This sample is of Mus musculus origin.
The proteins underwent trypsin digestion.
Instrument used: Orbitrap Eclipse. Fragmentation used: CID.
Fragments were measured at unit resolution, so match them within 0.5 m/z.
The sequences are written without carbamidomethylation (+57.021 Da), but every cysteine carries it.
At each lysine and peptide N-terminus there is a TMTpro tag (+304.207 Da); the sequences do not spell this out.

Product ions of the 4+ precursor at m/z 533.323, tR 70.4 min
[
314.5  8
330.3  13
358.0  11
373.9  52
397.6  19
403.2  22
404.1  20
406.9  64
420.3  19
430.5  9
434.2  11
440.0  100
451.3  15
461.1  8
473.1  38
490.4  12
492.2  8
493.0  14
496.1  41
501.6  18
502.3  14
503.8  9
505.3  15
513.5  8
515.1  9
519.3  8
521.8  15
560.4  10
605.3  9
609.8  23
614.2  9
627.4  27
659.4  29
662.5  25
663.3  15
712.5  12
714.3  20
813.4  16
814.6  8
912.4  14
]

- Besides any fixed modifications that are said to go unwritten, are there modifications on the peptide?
  Negative.

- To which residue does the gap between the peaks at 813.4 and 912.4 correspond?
  Gap 99.0: valine (V), residue mass 99.1.

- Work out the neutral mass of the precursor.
  (m/z − 1.00728) × 4 = 2129.263 Da.

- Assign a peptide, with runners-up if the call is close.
  KHNMVVVSPILER
Probability correct: 98%

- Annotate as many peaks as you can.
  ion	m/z
y6^2	358.0
y7^2	406.9
b6^3	440.0
b7^3	473.1
b4^2	560.4
b5^2 or b11^3	609.8
y5	627.4
b6^2	659.4
y6	714.3
y7	813.4
y7 isotope	814.6
y8	912.4

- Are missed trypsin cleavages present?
  Number missed: 1, directly after K1.

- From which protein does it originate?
  Beta-ureidopropionase (Upb1, Q8VC97), residues 157 to 169.

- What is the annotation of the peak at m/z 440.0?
  The peak at m/z 440.0 is b6^3: the first 6 residues (KHNMVV), charge 3+.

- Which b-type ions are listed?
  b4, b6 and b7.